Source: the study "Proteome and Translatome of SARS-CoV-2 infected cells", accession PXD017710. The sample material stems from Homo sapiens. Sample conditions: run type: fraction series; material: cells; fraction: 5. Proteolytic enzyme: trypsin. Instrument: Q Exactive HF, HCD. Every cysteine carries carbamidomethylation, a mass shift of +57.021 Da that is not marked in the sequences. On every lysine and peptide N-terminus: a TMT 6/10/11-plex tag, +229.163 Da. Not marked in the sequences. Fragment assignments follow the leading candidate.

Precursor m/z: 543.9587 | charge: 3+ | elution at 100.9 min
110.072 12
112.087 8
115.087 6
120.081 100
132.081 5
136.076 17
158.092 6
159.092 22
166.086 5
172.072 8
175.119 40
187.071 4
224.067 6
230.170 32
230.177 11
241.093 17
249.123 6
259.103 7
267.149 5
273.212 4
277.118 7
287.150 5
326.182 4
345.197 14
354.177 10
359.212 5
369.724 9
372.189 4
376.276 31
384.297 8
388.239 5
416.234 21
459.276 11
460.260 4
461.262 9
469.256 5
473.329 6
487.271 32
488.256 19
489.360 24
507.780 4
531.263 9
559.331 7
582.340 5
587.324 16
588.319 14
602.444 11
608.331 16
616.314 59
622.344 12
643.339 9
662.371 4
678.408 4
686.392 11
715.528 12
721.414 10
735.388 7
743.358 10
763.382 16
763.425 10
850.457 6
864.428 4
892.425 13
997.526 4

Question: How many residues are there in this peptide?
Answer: Its length is 11 residues.

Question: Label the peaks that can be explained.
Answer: 175.119: y1, 369.724: y5^2, 507.780: y7^2, 643.339: y10^2, 345.197: b1, 416.234: b2, 487.271: b3, 616.314: b4, 763.382: b5, 892.425: b6, 158.092: y1-NH3, 461.262: y3-NH3, 608.331: y4-NH3, 721.414: y5-NH3, 850.457: y6-NH3, 997.526: y7-NH3, 469.256: b3-H2O, 388.239: a2, 459.276: a3, 588.319: a4, 735.388: a5, 864.428: a6, 249.123: int EF-CO, 277.118: int EF, 112.087: immonium R-NH3, 120.081: immonium F, 230.170: whole tag

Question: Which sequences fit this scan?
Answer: DAAEFELFFRR, 0.99